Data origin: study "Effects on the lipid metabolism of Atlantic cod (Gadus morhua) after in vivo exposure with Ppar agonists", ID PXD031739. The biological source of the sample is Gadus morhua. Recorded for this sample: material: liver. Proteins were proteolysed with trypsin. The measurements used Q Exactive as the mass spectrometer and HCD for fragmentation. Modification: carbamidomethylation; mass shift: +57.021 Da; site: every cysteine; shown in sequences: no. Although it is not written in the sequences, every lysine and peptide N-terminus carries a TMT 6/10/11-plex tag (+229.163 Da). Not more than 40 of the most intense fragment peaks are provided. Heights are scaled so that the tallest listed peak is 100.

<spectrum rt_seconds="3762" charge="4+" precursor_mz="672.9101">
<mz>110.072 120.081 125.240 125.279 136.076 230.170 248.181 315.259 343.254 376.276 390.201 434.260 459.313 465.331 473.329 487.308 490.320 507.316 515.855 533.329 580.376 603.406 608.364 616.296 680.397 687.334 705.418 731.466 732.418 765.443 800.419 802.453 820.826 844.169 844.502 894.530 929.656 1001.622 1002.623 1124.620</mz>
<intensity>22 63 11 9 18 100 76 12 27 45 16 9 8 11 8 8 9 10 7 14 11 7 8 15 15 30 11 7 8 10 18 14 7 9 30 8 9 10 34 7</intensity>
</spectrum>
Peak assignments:
whole tag: 230.17
imm. F: 120.08
y1: 376.28
imm. Y: 136.08
b4: 680.40
b3: 533.33
y4++: 465.33
y6++: 580.38
b9++: 765.44
y4: 929.66
b2: 434.26
b6: 894.53
y5++: 515.86
Peptide candidates:
  GFVFITYKDETPVKK (high)
Intensity explained: 43%
Cleavages seen: 8 of 14
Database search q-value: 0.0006
From protein: RRM domain-containing protein (hnrnpaba, A0A8C5AMH2)
Order not fixed by the main ion series: G1-F2, I5-T6, Y7-D9, P12-K14